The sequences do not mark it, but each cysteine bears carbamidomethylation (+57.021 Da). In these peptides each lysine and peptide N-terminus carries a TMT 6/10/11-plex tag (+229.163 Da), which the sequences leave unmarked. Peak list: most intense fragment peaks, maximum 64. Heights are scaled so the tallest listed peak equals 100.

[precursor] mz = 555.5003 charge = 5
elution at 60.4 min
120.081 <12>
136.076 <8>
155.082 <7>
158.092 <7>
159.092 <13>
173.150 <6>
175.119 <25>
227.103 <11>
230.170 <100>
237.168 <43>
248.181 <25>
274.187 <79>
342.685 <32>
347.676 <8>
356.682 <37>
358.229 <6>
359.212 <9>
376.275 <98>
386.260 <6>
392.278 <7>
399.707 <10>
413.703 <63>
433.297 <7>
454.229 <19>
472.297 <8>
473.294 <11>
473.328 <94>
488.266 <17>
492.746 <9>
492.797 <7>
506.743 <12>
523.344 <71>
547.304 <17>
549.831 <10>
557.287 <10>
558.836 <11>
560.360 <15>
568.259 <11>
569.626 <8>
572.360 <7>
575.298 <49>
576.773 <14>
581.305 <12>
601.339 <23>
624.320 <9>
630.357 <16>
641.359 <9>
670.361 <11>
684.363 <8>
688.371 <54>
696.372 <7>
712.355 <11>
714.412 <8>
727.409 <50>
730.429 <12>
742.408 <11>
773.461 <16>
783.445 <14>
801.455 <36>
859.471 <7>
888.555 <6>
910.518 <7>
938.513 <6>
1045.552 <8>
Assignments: y1 +K (376.28) | y2 +P (473.33) | y2²⁺ (237.17) | y3 +S (560.36) | b4 (488.27) | b5 +S (575.30) | b6 +H (712.36) | b6²⁺ (356.68) | b7²⁺ +N (413.70) | b8²⁺ +W (506.74) | b13³⁺ (581.31) | b14³⁺ +E (624.32) | b5-H2O (557.29) | b6-H2O²⁺ (347.68) | b10-H2O²⁺ (576.77) | a5 (547.30) | a6 (684.36) | internal VKD (572.36) | imm. W (159.09) | whole tag (230.17)
Top hit: GGSGSHNWGTVKDELTESPK
Match probability: 0.99
Mods: only the fixed ones
Elemental formula: C112[13C]12H196N29[15N]3O39
Error: +0.0 ppm
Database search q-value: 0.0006
From protein: SERPINE1 mRNA-binding protein 1 (Serbp1, Q9CY58)
Position in protein: 217-236
Species: Mus musculus
Observed mass: 2772.465 Da
Stretches of unproven order: G1-G4, G9-D13, L15-E17

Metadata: organism=Mus musculus. Sample details: material: liver. For digestion, trypsin was used. The instrument was Q Exactive HF.